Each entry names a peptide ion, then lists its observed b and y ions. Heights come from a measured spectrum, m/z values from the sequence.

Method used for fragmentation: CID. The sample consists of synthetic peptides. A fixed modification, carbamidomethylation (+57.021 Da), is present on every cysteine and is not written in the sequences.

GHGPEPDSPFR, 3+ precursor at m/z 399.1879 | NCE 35
161.597:0.1 <y2 2+>
175.085:1.0 <b4 2+>
175.119:1.0 <y1>
195.088:4.0 <b2>
210.124:16.9 <y3 2+>
239.606:18.8 <b5 2+>
252.109:1.1 <b3>
253.640:19.9 <y4 2+>
288.132:20.3 <b6 2+>
322.187:7.8 <y2>
345.646:33.3 <b7 2+>
349.162:1.2 <b4>
359.680:89.7 <y6 2+>
389.162:66.9 <b8 2+>
419.240:36.7 <y3>
424.201:0.1 <y7 2+>
437.688:1.8 <b9 2+>
472.727:0.1 <y8 2+>
478.204:100.0 <b5>
501.238:0.7 <y9 2+>
506.272:25.2 <y4>
511.222:0.4 <b10 2+>
575.257:0.1 <b6>
621.299:6.8 <y5>
690.284:7.2 <b7>
718.352:5.7 <y6>
777.316:3.2 <b8>

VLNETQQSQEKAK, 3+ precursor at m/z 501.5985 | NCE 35
147.113:0.2 <y1>
173.626:0.1 <y3 2+>
213.160:34.2 <b2>
218.150:0.6 <y2>
302.177:0.2 <y5 2+>
327.203:3.7 <b3>
345.693:1.2 <y6 2+>
346.245:2.3 <y3>
409.722:1.3 <y7 2+>
456.245:3.3 <b4>
473.751:3.4 <y8 2+>
475.287:1.2 <y4>
524.275:9.7 <y9 2+>
557.293:0.7 <b5>
588.796:14.7 <y10 2+>
603.346:1.1 <y5>
643.323:0.3 <b11 2+>
645.818:100.0 <y11 2+>
678.841:0.9 <b12 2+>
685.352:1.1 <b6>
690.378:1.8 <y6>
702.360:60.6 <y12 2+>
813.410:0.4 <b7>
818.437:1.1 <y7>
900.442:0.1 <b8>
946.495:0.8 <y8>
1028.501:0.1 <b9>
1047.543:0.4 <y9>
1157.543:0.1 <b10>
1176.585:0.1 <y10>

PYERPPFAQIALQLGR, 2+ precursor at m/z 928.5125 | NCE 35
261.123:0.3 <b2>
345.224:1.2 <y3>
390.166:3.6 <b3>
473.283:1.5 <y4>
479.743:0.7 <b8 2+>
485.296:1.1 <y9 2+>
543.772:4.6 <b9 2+>
546.267:23.4 <b4>
586.367:3.2 <y5>
600.314:2.8 <b10 2+>
607.356:1.9 <y11 2+>
635.833:12.9 <b11 2+>
643.320:1.3 <b5>
655.883:17.4 <y12 2+>
657.404:7.1 <y6>
692.375:2.9 <b12 2+>
733.933:43.1 <y13 2+>
740.373:1.2 <b6>
756.404:4.4 <b13 2+>
770.488:4.1 <y7>
798.454:6.2 <y14 2+>
812.946:1.9 <b14 2+>
841.457:3.1 <b15 2+>
879.986:4.4 <y15 2+>
887.441:6.2 <b7>
898.547:6.7 <y8>
958.478:3.9 <b8>
969.584:5.4 <y9>
1086.537:5.2 <b9>
1116.652:2.5 <y10>
1199.621:5.9 <b10>
1213.705:9.4 <y11>
1270.658:7.7 <b11>
1310.758:100.0 <y12>
1383.742:7.3 <b12>
1466.859:0.2 <y13>
1511.801:4.7 <b13>
1595.902:0.1 <y14>
1624.885:1.1 <b14>
1681.906:6.3 <b15>

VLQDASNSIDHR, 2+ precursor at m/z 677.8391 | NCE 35
213.160:3.9 <b2>
312.178:71.5 <y2>
341.218:10.1 <b3>
427.205:23.4 <y3>
450.220:8.7 <y8 2+>
456.245:19.4 <b4>
527.282:4.8 <b5>
540.289:29.5 <y4>
571.763:92.9 <y10 2+>
590.783:27.9 <b11 2+>
614.314:28.1 <b6>
627.321:42.0 <y5>
628.305:100.0 <y11 2+>
728.357:19.5 <b7>
741.364:11.1 <y6>
815.389:19.3 <b8>
828.396:47.6 <y7>
899.433:29.4 <y8>
928.473:32.7 <b9>
1014.460:48.2 <y9>
1043.500:13.8 <b10>
1142.518:11.9 <y10>

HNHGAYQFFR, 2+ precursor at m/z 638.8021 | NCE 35
252.109:32.3 <b2>
259.117:0.1 <b5 2+>
322.187:1.8 <y2>
340.649:0.2 <b6 2+>
389.168:2.1 <b3>
404.678:0.7 <b7 2+>
416.211:0.1 <y6 2+>
446.189:1.5 <b4>
469.256:3.9 <y3>
478.212:1.3 <b8 2+>
513.251:11.9 <y8 2+>
517.227:3.4 <b5>
551.746:2.6 <b9 2+>
570.273:59.7 <y9 2+>
597.314:6.0 <y4>
680.290:2.7 <b6>
760.378:10.2 <y5>
808.349:2.8 <b7>
831.415:7.6 <y6>
888.436:59.5 <y7>
955.417:2.2 <b8>
1025.495:100.0 <y8>
1102.485:3.8 <b9>
1139.538:6.9 <y9>

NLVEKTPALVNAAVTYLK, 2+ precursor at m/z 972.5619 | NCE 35
327.203:4.5 <b3>
423.260:1.9 <y3>
456.245:7.0 <b4>
524.308:4.7 <y4>
533.319:2.3 <b10 2+>
546.327:1.2 <y10 2+>
584.340:6.1 <b5>
590.340:1.2 <b11 2+>
623.376:7.5 <y5>
630.372:2.7 <y12 2+>
661.377:2.4 <b13 2+>
680.895:3.9 <y13 2+>
685.388:33.0 <b6>
694.413:3.4 <y6>
710.912:4.0 <b14 2+>
744.943:6.0 <y14 2+>
761.435:4.6 <b15 2+>
765.451:3.0 <y7>
782.441:1.2 <b7>
809.464:8.1 <y15 2+>
853.478:5.5 <b8>
858.998:14.6 <y16 2+>
879.493:12.9 <y8>
899.509:9.6 <b17 2+>
915.540:8.1 <y17 2+>
966.562:0.4 <b9>
978.562:10.5 <y9>
1065.630:6.0 <b10>
1091.646:7.8 <y10>
1162.683:3.7 <y11>
1179.673:2.7 <b11>
1250.710:3.4 <b12>
1259.736:100.0 <y12>
1321.747:2.4 <b13>
1360.783:40.3 <y13>
1420.816:5.7 <b14>
1488.878:6.8 <y14>
1521.864:2.5 <b15>
1617.921:9.0 <y15>
1684.927:1.6 <b16>
1716.990:1.5 <y16>
1798.011:2.1 <b17>

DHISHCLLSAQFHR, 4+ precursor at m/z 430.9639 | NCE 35
127.050:0.1 <b2 2+>
156.593:4.1 <y2 2+>
175.119:15.8 <y1>
196.440:0.3 <y4 3+>
197.428:1.3 <b5 3+>
220.119:0.1 <y5 3+>
227.108:2.5 <b4 2+>
230.127:11.1 <y3 2+>
249.130:0.8 <y6 3+>
250.771:0.4 <b6 3+>
253.093:50.6 <b2>
286.824:14.5 <y7 3+>
288.466:0.6 <b7 3+>
294.156:8.8 <y4 2+>
295.638:15.9 <b5 2+>
312.178:40.2 <y2>
324.519:0.7 <y8 3+>
326.160:1.0 <b8 3+>
329.675:18.9 <y5 2+>
355.171:2.2 <b9 3+>
366.177:30.9 <b3>
373.191:40.1 <y6 2+>
375.653:42.1 <b6 2+>
377.862:51.7 <y9 3+>
378.850:0.5 <b10 3+>
423.549:24.4 <y10 3+>
429.733:0.3 <y7 2+>
432.195:0.7 <b7 2+>
452.559:51.5 <y11 3+>
459.246:96.7 <y3>
470.559:2.1 <b12 3+>
486.275:31.6 <y8 2+>
488.737:32.6 <b8 2+>
490.254:100.0 <y12 3+>
516.245:6.9 <b13 3+>
532.253:28.3 <b9 2+>
535.940:2.0 <y13 3+>
566.290:51.4 <y9 2+>
567.772:25.7 <b10 2+>
587.305:18.7 <y4>
590.268:15.0 <b5>
631.801:17.4 <b11 2+>
658.342:9.5 <y5>
678.336:3.6 <y11 2+>
705.335:2.2 <b12 2+>
745.374:16.0 <y6>
750.299:2.7 <b6>
803.407:0.3 <y13 2+>
858.458:3.3 <y7>
863.383:2.8 <b7>
971.542:0.2 <y8>
976.467:2.6 <b8>
1063.499:0.6 <b9>
1131.573:0.2 <y9>
1134.536:0.3 <b10>

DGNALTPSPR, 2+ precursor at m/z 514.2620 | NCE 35
173.056:0.4 <b2>
175.119:0.6 <y1>
272.172:3.7 <y2>
279.156:0.1 <y5 2+>
287.099:9.8 <b3>
335.698:0.1 <y6 2+>
358.136:27.1 <b4>
359.204:5.4 <y3>
371.216:0.2 <y7 2+>
428.238:3.1 <y8 2+>
456.257:93.1 <y4>
471.220:50.5 <b5>
557.304:100.0 <y5>
572.267:50.7 <b6>
669.320:0.8 <b7>
670.388:50.1 <y6>
741.425:11.4 <y7>
756.352:2.5 <b8>
853.405:0.5 <b9>
855.468:0.2 <y8>
912.490:0.1 <y9>